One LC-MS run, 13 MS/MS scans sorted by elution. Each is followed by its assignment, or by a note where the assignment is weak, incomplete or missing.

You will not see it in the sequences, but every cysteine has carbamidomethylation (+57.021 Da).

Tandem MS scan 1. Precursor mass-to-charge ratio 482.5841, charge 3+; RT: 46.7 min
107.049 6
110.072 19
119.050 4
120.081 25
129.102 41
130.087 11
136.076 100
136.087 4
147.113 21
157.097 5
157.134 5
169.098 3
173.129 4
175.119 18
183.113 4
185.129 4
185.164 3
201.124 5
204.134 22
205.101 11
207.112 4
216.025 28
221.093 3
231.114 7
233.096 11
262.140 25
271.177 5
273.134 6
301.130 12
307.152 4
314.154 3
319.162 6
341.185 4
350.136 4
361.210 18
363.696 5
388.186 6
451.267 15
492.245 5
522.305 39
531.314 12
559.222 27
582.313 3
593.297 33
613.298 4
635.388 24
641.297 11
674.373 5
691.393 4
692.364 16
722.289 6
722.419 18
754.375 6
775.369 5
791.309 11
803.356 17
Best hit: YKEGYIVTMVDK
Estimated probability: 0.99
Organism: Streptococcus mutans
Measured neutral mass: 1444.730 Da
Peak labels: y1-H2O 129.102, y1-NH3 130.087, imm. Y 136.076, y1 147.113, y2 262.140, int(EGY) 350.136, y3 361.210, y4 492.245, y5 593.297, a5 613.298, b5 641.297, y6 692.364, b6 754.375
Likely co-fragmented peptide: HYGSNYSIAYLR, 3+, precursor 481.91. Ions: y1 175.119, b2 301.130, y3 451.267, y4 522.305, b5 559.222, y5 635.388, b6 722.289, y6 722.419

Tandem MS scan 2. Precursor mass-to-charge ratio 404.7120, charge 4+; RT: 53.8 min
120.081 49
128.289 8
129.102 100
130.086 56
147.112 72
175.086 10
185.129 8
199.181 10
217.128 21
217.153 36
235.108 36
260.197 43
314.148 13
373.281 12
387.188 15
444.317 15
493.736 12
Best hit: DFKDTLHEEQLIK
Estimated probability: 0.90
Organism: Streptococcus mutans
Measured neutral mass: 1614.819 Da
Peak labels: imm. F 120.081, y1-H2O 129.102, y1-NH3 130.086, y1 147.112, a2 235.108, y2 260.197, y3 373.281, b8²⁺ 493.736

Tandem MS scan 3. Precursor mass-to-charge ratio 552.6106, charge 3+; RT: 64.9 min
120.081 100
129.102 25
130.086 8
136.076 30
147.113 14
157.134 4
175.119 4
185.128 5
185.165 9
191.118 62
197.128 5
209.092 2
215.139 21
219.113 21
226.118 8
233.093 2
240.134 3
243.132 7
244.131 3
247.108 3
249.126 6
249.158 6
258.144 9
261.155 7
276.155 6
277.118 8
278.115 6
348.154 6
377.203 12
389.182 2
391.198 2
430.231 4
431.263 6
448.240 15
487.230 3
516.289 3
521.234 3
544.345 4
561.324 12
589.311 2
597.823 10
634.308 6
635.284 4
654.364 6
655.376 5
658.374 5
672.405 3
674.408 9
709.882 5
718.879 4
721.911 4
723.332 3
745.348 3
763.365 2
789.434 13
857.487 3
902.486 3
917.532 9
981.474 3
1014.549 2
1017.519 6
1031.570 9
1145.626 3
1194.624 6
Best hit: QYVNFM[+15.9949]NAQLGINK
Estimated probability: 0.98
Measured neutral mass: 1654.810 Da
Peak labels: imm. F 120.081, y1-H2O 129.102, y1-NH3 130.086, imm. Y 136.076, y1 147.113, y2-NH3 244.131, y2 261.155, b3 391.198, y4 431.263, b4-H2O 487.230, y5 544.345, b5-NH3 635.284, y6-NH3 655.376, y6 672.405, y8 857.487
Likely co-fragmented peptide: AFEIYNKDLLATEK, 3+, precursor 552.29. Ions: b2 219.113, y2 276.155, b3 348.154, y3 377.203, y4 448.240, y5 561.324, y6 674.408, y7 789.434, y8 917.532, b8 981.474, y9 1031.570

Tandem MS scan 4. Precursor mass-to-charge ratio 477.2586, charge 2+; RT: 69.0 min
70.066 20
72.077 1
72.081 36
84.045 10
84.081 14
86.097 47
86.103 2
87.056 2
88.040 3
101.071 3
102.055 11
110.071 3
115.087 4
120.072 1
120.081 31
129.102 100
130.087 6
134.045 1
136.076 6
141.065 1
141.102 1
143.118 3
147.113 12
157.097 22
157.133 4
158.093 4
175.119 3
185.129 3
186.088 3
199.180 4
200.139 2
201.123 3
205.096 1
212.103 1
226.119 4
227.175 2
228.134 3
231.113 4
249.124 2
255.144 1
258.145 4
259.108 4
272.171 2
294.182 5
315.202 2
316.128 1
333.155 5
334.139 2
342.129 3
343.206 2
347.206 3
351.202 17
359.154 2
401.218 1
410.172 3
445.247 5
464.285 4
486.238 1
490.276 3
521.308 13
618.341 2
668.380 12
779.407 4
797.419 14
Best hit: GVEFGLGFK
Estimated probability: 0.99
Organism: Streptococcus mutans
Measured neutral mass: 952.503 Da
Peak labels: imm. V 72.081, imm. E-H2O 84.045, imm. K-NH3 84.081, imm. L/I 86.097, imm. E 102.055, imm. F 120.081, a2 129.102, y1-NH3 130.087, y1 147.113, b2 157.097, int(FG) 205.096, int(GLG) 228.134, a3 258.145, y2 294.182, int(EFG-H2O) 316.128, int(EFG) 334.139, y3 351.202, y4 464.285, y5 521.308, y6 668.380, y7-H2O 779.407, y7 797.419

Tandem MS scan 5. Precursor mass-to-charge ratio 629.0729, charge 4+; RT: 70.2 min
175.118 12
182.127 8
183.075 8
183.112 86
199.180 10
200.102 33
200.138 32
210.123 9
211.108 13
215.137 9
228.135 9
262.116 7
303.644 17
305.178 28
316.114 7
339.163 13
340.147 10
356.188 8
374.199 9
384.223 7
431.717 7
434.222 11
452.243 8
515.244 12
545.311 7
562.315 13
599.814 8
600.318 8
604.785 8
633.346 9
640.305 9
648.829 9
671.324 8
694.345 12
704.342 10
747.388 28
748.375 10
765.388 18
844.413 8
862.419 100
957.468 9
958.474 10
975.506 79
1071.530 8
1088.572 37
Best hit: QVELNQAKDEAAQIIDNAKETGK
Estimated probability: 0.90
Organism: Streptococcus mutans
Measured neutral mass: 2512.262 Da
Peak labels: int(QA) 200.102, a2 200.138, b2-H2O 210.123, b2-NH3 211.108, b2 228.135, y3 305.178, b3-H2O 339.163, b3-NH3 340.147, int(LNQ) 356.188, y7²⁺ 374.199, int(AAQI) 384.223, y8²⁺ 431.717, y4 434.222, b4-H2O 452.243, y5 562.315, y11-H2O²⁺ 599.814, y11-NH3²⁺ 600.318, b11-H2O²⁺ 604.785, y6 633.346, b12-H2O²⁺ 640.305, b6-H2O 694.345, b13-H2O²⁺ 704.342, y7 747.388, b7-H2O 765.388, y8-H2O 844.413, y8 862.419, y9-NH3 958.474, y9 975.506, y10 1088.572

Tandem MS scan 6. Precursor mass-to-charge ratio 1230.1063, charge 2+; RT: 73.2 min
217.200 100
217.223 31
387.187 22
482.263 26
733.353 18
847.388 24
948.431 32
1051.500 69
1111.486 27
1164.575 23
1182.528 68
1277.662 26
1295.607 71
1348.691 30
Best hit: GETVLLEGDHILAYTNSQNQEK
Estimated probability: 0.90
Organism: Streptococcus mutans
Measured neutral mass: 2458.198 Da
Peak labels: b4 387.187, b5-H2O 482.263, y6 733.353, y7 847.388, y8 948.431, b10 1051.500, y9 1111.486, b11 1164.575, y10 1182.528, b12 1277.662, y11 1295.607, b13 1348.691

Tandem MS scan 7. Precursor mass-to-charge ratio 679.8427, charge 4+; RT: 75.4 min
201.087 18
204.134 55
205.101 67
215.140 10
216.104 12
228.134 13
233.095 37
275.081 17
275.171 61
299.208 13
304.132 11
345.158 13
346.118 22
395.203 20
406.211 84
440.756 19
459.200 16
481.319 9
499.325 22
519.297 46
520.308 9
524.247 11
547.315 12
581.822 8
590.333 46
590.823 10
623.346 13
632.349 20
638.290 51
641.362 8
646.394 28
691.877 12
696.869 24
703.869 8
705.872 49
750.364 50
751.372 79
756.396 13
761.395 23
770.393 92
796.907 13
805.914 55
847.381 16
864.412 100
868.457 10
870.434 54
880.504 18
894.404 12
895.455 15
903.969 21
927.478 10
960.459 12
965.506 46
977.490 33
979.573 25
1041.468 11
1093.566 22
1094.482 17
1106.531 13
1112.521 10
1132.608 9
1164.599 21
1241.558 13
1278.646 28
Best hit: KGITVFPHVGGSTEEAELNCAIMAGK
Estimated probability: 0.99
Organism: Streptococcus mutans
Measured neutral mass: 2715.342 Da
Peak labels: int(EA) 201.087, y2 204.134, int(IT) 215.140, int(LN) 228.134, int(NC) 275.081, y3 275.171, b3 299.208, int(CAI) 345.158, int(NCA) 346.118, y4 406.211, b8²⁺ 440.756, int(LNCA) 459.200, b5 499.325, y5 519.297, b11²⁺ 547.315, b12-H2O²⁺ 581.822, y6 590.333, b12²⁺ 590.823, b13-H2O²⁺ 632.349, b6 646.394, b14-H2O²⁺ 696.869, b14²⁺ 705.872, y7 750.364, b15-H2O²⁺ 761.395, b15²⁺ 770.393, b16-H2O²⁺ 796.907, b16²⁺ 805.914, y8-NH3 847.381, y8 864.412, b17²⁺ 870.434, b8 880.504, y9-NH3 960.459, y9 977.490, b9 979.573, y10 1106.531
Likely co-fragmented peptide: TMATIDKNAQTLLNEYGR, 3+, precursor 680.35. Ions: b2 233.095, b3 304.132, y3 395.203, y4 524.247, y5 638.290, y6 751.372, y8 965.506, y9 1093.566, y10 1164.599, y11 1278.646

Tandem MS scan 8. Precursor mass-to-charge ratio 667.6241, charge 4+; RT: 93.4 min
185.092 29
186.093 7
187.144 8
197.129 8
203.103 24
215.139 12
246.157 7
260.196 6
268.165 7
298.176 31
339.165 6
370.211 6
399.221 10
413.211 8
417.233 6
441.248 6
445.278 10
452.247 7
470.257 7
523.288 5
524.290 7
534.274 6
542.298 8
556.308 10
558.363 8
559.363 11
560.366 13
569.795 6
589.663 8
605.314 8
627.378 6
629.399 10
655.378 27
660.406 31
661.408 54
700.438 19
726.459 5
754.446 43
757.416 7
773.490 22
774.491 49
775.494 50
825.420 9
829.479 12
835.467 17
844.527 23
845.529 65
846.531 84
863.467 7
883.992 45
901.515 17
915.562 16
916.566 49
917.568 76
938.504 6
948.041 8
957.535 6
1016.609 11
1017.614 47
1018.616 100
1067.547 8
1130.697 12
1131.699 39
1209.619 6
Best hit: KLGQEVVFPGVTRGEQLEAAINALK
Estimated probability: 0.99
Organism: Streptococcus mutans
Measured neutral mass: 2666.467 Da
Peak labels: y2 260.196, y4 445.278, b5 556.308, y5 558.363, y17³⁺ 589.663, y6 629.399, b6 655.378, y7 700.438, b7 754.446, y14²⁺ 757.416, y8 829.479, y16²⁺ 835.467, b16²⁺ 863.467, y17²⁺ 883.992, b8 901.515, y18²⁺ 957.535
Likely co-fragmented peptide: TTLTAAITTVLAR, 2+, precursor 666.40. Ions: b2 203.103, y2 246.157, b4 417.233, y6 660.406, y7 773.490, y8 844.527, y9 915.562, y10 1016.609

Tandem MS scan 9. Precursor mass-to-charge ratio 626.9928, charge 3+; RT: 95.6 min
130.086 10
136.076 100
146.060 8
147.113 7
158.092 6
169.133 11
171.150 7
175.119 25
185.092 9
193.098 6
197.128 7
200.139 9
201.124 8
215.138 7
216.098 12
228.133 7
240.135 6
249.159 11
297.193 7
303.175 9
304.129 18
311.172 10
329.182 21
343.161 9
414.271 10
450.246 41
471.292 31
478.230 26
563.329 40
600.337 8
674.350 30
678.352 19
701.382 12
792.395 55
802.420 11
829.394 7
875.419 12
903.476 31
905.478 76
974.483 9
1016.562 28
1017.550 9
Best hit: KEGYPVNSVLNDIFGAR
Estimated probability: 0.99
Organism: Streptococcus mutans
Measured neutral mass: 1877.957 Da
Peak labels: imm. Y 136.076, y1-NH3 158.092, int(PV-CO) 169.133, y1 175.119, int(PV) 197.128, int(LN-CO) 200.139, int(LN) 228.133, b2-H2O 240.135, y3 303.175, int(PVN) 311.172, int(LND) 343.161, y4 450.246, b4 478.230, y5 563.329, b6 674.350, y6 678.352, y13²⁺ 701.382, y7 792.395, y15-H2O²⁺ 802.420, b8 875.419, y8 905.478, b9 974.483

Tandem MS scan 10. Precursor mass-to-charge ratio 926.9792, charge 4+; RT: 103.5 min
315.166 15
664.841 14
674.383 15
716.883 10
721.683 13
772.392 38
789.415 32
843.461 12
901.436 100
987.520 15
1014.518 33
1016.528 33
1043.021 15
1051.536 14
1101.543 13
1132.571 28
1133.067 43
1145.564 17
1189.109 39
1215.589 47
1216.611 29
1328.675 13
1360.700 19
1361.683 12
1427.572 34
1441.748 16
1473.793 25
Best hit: RLTGTNEEISNILYQEQLELSKENLDVEATVR
Estimated probability: 0.90
Organism: Streptococcus mutans
Measured neutral mass: 3703.888 Da
Peak labels: int(ISN) 315.166, b12²⁺ 664.841, y6 674.383, b7 772.392, y7 789.415, b8 901.436, b9 1014.518, y9 1016.528, b18-H2O²⁺ 1043.021, b10 1101.543, y19²⁺ 1132.571, y19²⁺ 13C 1133.067, y10 1145.564, y20²⁺ 1189.109, b11 1215.589, b21²⁺ 1216.611, b12 1328.675, y12 1360.700, b13 1441.748, y13 1473.793

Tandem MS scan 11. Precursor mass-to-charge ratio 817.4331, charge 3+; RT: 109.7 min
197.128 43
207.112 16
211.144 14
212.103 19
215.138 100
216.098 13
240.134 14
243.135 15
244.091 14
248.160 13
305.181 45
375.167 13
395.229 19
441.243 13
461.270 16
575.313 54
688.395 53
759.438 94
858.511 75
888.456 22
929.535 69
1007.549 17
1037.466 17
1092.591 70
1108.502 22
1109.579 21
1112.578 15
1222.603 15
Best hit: QKELIEDAQGFVYAVAINGVTGK
Estimated probability: 0.90
Measured neutral mass: 2449.277 Da
Peak labels: int(EL-CO) 215.138, b2-NH3 240.134, int(EL) 243.135, y3 305.181, y5 461.270, y6 575.313, y7 688.395, y8 759.438, y9 858.511, y10 929.535, y11 1092.591, b10 1112.578

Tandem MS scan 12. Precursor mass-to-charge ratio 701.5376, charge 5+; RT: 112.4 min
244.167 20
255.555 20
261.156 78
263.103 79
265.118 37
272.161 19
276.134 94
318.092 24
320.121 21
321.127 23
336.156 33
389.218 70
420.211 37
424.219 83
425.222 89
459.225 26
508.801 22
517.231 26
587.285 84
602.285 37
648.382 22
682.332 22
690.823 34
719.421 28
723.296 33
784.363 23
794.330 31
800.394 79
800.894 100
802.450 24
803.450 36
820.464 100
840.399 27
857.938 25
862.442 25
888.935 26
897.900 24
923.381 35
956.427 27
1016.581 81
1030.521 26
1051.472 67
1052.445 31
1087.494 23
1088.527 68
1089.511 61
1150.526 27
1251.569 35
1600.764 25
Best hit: NLGIHIATPVFDGATSDDLWETVKEAGMDSDAK
Estimated probability: 0.90
Organism: Streptococcus mutans
Measured neutral mass: 3502.652 Da
Peak labels: int(SDD) 318.092, int(FDG) 320.121, y4 420.211, int(PVFD) 459.225, b10²⁺ 508.801, y5-H2O 517.231, int(PVFDGA) 587.285, b6 648.382, y13²⁺ 690.823, b7 719.421, y7 723.296, y8 794.330, b8-H2O 802.450, b8-NH3 803.450, b8 820.464, y15²⁺ 840.399, y16²⁺ 897.900, y9 923.381, b10 1016.581, y10 1051.472, y11 1150.526, y12 1251.569

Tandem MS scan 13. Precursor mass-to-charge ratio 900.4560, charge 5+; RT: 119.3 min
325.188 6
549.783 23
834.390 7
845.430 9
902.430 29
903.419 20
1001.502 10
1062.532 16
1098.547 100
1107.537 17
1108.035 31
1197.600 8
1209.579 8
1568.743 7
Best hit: LPNDKAMTLNFNAQLNHNNISIPGVVNFNYNNVAYSSYVK
Estimated probability: 0.60
Close rivals: YTNDRGELIFTAADIKGYANPQVSGYLGVWVPVGAAADQDVR selected as M+1 (confidence 0.15)
Different peptides fit this precursor.
Measured neutral mass: 4497.244 Da
Peak labels (top candidate): b3 325.188, b10²⁺ 549.783, b10 1098.547, y13 1568.743

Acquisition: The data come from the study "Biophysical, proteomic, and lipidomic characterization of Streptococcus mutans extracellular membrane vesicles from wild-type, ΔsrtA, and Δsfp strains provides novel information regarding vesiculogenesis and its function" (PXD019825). Sample from Streptococcus mutans serotype C. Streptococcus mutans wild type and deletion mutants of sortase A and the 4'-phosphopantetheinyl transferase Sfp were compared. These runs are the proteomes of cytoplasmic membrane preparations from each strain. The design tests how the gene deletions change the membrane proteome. The peptides result from digestion with trypsin. The spectra were recorded on Q Exactive HF.